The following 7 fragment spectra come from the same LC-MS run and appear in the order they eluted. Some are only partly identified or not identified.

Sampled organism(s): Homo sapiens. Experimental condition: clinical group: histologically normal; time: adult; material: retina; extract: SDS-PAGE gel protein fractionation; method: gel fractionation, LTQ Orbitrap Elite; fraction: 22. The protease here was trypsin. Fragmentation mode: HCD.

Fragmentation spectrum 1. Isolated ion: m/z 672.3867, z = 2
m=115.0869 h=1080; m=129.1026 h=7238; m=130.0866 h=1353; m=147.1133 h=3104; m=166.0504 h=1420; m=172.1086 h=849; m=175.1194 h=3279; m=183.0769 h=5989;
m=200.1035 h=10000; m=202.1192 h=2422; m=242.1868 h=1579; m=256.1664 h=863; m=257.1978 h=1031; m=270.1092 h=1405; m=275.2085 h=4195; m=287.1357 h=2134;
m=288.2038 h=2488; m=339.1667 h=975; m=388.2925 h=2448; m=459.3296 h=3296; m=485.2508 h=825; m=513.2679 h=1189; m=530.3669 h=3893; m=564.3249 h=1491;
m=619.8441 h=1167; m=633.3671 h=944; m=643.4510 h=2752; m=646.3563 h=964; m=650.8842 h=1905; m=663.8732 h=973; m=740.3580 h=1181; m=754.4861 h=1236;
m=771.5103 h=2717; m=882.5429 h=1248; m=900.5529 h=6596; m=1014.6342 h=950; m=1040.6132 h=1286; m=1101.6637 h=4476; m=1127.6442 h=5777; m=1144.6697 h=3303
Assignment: AQSR(+0.98)EQLAALKK (prob. 99%)
Intensity explained: 75% | Protein match: ATPase inhibitor, mitochondrial (ATP5IF1, Q9UII2) | Position in protein: 61-72 | Observed mass: 1342.759 Da
Marked peaks:
y1-H2O 129.1026
y1-NH3 130.0866
y1 147.1133
a2 172.1086
b2-NH3 183.0769
b2 200.1035
internal LK 242.1868
internal LAA 256.1664
y2-H2O 257.1978
b3-NH3 270.1092
y2 275.2085
b3 287.1357
y3 388.2925
y4 459.3296
y5 530.3669
y10-NH3++ 564.3249
y6 643.4510
prec-NH3++ 663.8732
y7-NH3 754.4861
y7 771.5103
y8-H2O 882.5429
y8 900.5529
y9-NH3 1040.6132
y10-NH3 1127.6442
y10 1144.6697

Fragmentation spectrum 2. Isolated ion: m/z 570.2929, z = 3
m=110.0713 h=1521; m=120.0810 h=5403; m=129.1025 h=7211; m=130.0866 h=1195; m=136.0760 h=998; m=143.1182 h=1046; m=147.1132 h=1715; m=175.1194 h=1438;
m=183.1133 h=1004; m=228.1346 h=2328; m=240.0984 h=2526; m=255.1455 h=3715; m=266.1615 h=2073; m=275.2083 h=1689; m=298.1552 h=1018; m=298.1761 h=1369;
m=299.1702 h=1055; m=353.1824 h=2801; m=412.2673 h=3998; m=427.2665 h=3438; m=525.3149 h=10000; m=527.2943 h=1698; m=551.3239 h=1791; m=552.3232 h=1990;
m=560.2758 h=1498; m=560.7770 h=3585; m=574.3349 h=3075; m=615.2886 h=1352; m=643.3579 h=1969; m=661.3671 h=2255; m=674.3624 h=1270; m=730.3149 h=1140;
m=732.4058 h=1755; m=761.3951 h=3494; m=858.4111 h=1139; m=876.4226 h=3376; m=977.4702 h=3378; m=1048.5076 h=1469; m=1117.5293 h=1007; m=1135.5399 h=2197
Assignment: KAVGAFSATDSFDHKK (prob. 99%)
Intensity explained: 66% | Protein match: Parvalbumin alpha (PVALB, P20472) | Position in protein: 14-29 | Observed mass: 1707.857 Da
Marked peaks:
immonium H 110.0713
immonium F 120.0810
y1-H2O 129.1025
y1-NH3 130.0866
y1 147.1132
b2-NH3 183.1133
internal AVG 228.1346
y4-H2O++ 255.1455
internal HK 266.1615
y2 275.2083
internal AVGA 299.1702
y3 412.2673
b5 427.2665
y4 527.2943
b6 574.3349
b7-H2O 643.3579
b7 661.3671
y5 674.3624
b8 732.4058
y6 761.3951
y7-H2O 858.4111
y7 876.4226
y8 977.4702
y9 1048.5076
y10-H2O 1117.5293
y10 1135.5399

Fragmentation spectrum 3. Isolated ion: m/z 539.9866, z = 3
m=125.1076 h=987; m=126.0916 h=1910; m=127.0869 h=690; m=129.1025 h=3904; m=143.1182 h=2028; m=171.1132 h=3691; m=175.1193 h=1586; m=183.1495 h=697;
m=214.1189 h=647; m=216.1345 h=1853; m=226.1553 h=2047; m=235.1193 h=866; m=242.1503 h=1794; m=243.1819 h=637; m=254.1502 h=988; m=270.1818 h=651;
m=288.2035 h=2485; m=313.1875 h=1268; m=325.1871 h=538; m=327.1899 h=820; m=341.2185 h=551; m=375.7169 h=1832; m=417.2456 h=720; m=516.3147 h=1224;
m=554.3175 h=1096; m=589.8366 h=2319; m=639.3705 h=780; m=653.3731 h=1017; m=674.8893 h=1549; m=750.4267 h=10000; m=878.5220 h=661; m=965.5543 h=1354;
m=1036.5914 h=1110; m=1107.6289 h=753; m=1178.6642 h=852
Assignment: (+42.01)-KVAVAAASKPHVEIR (prob. 99%)
Intensity explained: 81% | Protein match: Cellular retinoic acid-binding protein 1 (CRABP1, P29762) | Position in protein: 31-45 | Observed mass: 1616.938 Da
Marked peaks:
a1 143.1182
b1 171.1132
y1 175.1193
internal AAA 214.1189
internal SK 216.1345
internal KP 226.1553
internal PH 235.1193
internal AVA 242.1503
b2 270.1818
y2 288.2035
internal SKP 313.1875
y5++ 327.1899
b3 341.2185
y6++ 375.7169
y3 417.2456
y4 516.3147
y10++ 554.3175
y11++ 589.8366
y12++ 639.3705
y5 653.3731
y13++ 674.8893
y6 750.4267
y7 878.5220
y8 965.5543
y9 1036.5914
y10 1107.6289
y11 1178.6642

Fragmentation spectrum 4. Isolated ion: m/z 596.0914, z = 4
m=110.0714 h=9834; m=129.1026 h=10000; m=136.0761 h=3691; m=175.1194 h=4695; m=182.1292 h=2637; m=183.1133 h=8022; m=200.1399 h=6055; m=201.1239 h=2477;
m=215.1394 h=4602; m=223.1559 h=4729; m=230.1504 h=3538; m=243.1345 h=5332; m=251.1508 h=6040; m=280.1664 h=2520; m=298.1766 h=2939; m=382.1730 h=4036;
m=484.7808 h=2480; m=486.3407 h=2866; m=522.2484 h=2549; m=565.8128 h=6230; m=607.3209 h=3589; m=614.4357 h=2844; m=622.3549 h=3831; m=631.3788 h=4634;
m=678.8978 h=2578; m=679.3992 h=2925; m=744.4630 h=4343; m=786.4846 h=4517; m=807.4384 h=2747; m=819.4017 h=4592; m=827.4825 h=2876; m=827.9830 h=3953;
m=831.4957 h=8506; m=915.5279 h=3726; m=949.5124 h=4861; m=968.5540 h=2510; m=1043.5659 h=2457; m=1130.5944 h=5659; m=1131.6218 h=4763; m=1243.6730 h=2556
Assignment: Q(+0.98)VGNVTKPTVIISQEGDKVVIR (prob. 60%) or QVGN(+0.98)VTKPTVIISQEGDKVVIR (prob. 30%)
Protein match: Fatty acid-binding protein, brain (FABP7, O15540) | Position in protein: 32-53 | Observed mass: 2380.336 Da
Marked peaks, taking the likeliest candidate:
y1 175.1194
a2 201.1239
internal PTV-H2O 280.1664
internal PTV 298.1766
b4-H2O 382.1730
y4 486.3407
y10++ 565.8128
y5 614.4357
y11++ 622.3549
y12++ 678.8978
y12++ isotope 679.3992
y7 786.4846
b8-H2O 807.4384
y15++ 827.4825
y15++ isotope 827.9830
y8 915.5279

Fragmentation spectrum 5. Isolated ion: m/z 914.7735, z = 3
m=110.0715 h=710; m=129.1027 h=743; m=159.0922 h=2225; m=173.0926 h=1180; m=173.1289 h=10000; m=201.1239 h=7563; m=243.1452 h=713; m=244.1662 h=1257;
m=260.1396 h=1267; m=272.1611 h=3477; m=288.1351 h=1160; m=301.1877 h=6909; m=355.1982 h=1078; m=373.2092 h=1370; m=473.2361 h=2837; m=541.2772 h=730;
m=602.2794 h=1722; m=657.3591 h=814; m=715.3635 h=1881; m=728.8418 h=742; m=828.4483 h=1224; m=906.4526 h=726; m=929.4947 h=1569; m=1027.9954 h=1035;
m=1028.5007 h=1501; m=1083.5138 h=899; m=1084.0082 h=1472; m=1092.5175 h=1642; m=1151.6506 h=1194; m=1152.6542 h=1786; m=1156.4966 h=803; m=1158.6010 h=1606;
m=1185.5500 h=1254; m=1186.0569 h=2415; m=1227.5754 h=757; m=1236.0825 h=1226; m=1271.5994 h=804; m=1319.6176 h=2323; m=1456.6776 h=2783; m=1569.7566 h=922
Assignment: SLATWENENKIHC(+57.02)TQ(+0.98)TLLEGDGPK (prob. 99%)
Intensity explained: 92% | Protein match: Cellular retinoic acid-binding protein 1 (CRABP1, P29762) | Position in protein: 84-107 | Observed mass: 2741.299 Da
Marked peaks:
immonium H 110.0715
y1-H2O 129.1027
immonium W 159.0922
internal AT 173.0926
a2 173.1289
b2 201.1239
internal NK 243.1452
y2 244.1662
internal TW-CO 260.1396
b3 272.1611
internal TW 288.1351
y3 301.1877
b4-H2O 355.1982
b4 373.2092
y5 473.2361
b5-H2O 541.2772
y6 602.2794
y7 715.3635
y13++ 728.8418
y8 828.4483
y16++ 906.4526
y9 929.4947
y18++ 1027.9954
y18++ isotope 1028.5007
y19-H2O++ 1083.5138
y19-NH3++ 1084.0082
y19++ 1092.5175
y20++ 1185.5500
y20++ isotope 1186.0569
y21-NH3++ 1227.5754
y21++ 1236.0825
y22++ 1271.5994
y12 1319.6176
y13 1456.6776
y14 1569.7566

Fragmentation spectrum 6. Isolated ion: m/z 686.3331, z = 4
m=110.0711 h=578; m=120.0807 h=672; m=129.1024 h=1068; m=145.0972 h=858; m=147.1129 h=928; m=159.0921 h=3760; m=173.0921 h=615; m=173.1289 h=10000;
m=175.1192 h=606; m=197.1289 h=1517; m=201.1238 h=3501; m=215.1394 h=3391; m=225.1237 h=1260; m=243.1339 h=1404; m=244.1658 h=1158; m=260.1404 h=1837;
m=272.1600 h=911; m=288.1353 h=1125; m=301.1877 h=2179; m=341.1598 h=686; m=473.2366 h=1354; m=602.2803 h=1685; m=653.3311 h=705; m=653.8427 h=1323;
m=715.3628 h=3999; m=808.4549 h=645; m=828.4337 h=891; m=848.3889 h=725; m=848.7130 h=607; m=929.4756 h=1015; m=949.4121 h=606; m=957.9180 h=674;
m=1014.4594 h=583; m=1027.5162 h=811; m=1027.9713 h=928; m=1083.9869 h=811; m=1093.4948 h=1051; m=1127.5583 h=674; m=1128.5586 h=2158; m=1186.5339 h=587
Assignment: SLATWEN(+0.98)ENKIHC(+57.02)TQTLLEGDGPK (prob. 30%) or SLATWENEN(+0.98)KIHC(+57.02)TQTLLEGDGPK (prob. 30%) or SLATWENENKIHC(+57.02)TQ(+0.98)TLLEGDGPK (prob. 25%) or SLATWENENKIHC(+57.02)TQTLLEGDGPK with an M+1 precursor (prob. 5%)
Protein match: Cellular retinoic acid-binding protein 1 (CRABP1, P29762) | Position in protein: 84-107 | Observed mass: 2741.303 Da
Marked peaks, taking the likeliest candidate:
immonium H 110.0711
y1-H2O 129.1024
internal AT-CO 145.0972
y1 147.1129
immonium W 159.0921
internal AT 173.0921
a2 173.1289
internal TL-H2O 197.1289
b2 201.1238
internal TL 215.1394
internal LE-H2O 225.1237
internal LE 243.1339
y2 244.1658
internal TW-CO 260.1404
b3 272.1600
internal TW 288.1353
y3 301.1877
y5 473.2366
y6 602.2803
y7 715.3628
b16-NH3++ 949.4121

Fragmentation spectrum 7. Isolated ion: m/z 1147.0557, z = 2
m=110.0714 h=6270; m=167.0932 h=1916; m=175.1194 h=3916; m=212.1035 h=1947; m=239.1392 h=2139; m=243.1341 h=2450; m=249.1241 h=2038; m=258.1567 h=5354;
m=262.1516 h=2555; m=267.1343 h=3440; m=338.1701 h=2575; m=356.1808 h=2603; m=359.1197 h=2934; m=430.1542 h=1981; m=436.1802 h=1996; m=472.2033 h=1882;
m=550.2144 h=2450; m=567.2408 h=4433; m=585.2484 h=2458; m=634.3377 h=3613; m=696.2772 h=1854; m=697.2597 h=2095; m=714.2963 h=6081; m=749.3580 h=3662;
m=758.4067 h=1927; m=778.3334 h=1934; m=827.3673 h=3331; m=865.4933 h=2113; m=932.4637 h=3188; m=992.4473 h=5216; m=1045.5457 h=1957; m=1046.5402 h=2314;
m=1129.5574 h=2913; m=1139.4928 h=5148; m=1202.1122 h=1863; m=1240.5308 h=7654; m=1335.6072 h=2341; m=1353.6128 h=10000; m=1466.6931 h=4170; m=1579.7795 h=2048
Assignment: (+42.01)-ELANDELILTFGADDVVC(+57.02)TR (prob. 90%)
Intensity explained: 51% | Protein match: Cellular retinoic acid-binding protein 1 (CRABP1, P29762) | Position in protein: 113-132 | Observed mass: 2292.097 Da
Marked peaks:
y1 175.1194
internal EL 243.1341
internal TF 249.1241
y2-H2O 258.1567
b2-H2O 267.1343
b3-H2O 338.1701
b3 356.1808
internal NDE 359.1197
internal ANDE 430.1542
internal NDEL 472.2033
b5-H2O 567.2408
b5 585.2484
y5 634.3377
b6-H2O 696.2772
b6-NH3 697.2597
b6 714.2963
y6 749.3580
b7 827.3673
y9 992.4473
y10 1139.4928